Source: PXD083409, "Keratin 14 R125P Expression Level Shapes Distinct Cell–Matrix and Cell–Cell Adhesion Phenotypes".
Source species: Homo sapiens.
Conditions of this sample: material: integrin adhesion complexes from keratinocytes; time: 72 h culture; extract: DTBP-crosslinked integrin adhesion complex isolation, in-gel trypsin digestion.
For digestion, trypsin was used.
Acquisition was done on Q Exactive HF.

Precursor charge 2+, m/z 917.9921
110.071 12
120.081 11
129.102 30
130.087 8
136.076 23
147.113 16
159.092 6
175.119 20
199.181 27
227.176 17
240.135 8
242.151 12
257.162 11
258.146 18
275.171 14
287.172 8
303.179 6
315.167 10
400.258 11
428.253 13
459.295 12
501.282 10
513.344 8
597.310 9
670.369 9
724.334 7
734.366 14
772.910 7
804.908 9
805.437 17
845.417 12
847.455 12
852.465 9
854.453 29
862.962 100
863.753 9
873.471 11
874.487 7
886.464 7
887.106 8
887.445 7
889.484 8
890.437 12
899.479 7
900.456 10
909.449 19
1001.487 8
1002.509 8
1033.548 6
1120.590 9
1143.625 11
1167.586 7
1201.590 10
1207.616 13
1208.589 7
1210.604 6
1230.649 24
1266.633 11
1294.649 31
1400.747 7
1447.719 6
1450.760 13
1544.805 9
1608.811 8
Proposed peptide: ILGSGISSSSVLHGM[+15.9949]VFK
Estimated confidence: 99%
Calculated monoisotopic mass: 1833.9659 Da
Precursor error: +2.1 ppm
Explained intensity: 42%
Source protein: T-complex protein 1 subunit theta (CCT8, P50990)
Order not shown by the fragments: G3-G5, S10-V11, G14-F17
Fragment ions: {"110.07": "Imm-H", "120.08": "Imm-F", "129.10": "y1-H2O", "130.09": "y1-NH3", "147.11": "y1", "199.18": "a2", "227.18": "b2", "240.14": "internal LGS-H2O", "258.15": "internal LGS", "315.17": "internal LGSG", "400.26": "a5", "428.25": "b5", "597.31": "y5", "670.37": "y6-CH4SO", "734.37": "y6", "772.91": "y16-CH4SO++", "804.91": "y16++", "847.46": "y7", "1033.55": "y9", "1120.59": "y10", "1143.63": "y11-CH4SO", "1207.62": "y11", "1230.65": "y12-CH4SO", "1294.65": "y12", "1447.72": "y14-NH3", "1544.81": "y16-CH4SO", "1608.81": "y16"}